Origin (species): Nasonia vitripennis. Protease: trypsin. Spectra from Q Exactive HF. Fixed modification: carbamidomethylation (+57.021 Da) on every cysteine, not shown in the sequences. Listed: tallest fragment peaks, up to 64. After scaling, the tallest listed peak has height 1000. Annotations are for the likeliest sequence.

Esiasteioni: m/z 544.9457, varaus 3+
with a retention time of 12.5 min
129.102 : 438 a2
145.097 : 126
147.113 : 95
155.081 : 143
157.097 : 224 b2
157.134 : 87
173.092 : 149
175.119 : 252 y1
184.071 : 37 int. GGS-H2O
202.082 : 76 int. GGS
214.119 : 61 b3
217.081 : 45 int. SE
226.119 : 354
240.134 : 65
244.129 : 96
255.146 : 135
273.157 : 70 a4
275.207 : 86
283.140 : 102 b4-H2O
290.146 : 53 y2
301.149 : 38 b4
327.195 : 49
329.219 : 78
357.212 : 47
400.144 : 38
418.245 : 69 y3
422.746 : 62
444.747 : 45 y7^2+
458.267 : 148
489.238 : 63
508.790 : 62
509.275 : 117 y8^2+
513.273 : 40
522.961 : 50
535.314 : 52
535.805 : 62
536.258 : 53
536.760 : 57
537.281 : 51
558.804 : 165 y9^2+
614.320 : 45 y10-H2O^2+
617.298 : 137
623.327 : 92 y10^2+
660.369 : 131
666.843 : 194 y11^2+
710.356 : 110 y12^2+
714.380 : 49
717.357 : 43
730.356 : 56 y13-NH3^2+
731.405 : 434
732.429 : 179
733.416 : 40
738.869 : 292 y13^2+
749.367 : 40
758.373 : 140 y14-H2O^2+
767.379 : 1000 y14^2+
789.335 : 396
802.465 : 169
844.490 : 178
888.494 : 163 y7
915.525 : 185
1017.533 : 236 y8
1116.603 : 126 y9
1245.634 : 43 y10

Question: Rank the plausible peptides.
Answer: VGGSSEVEVNEKKDR
Confidence: 99%
Likely interfering peptide: ATAIANAAEKK/2 at m/z 544.31, with y1 147.11, b2 173.09, b3 244.13, y2 275.21, b4 357.21, y6 660.37, y7 731.41, y8 844.49, y9 915.53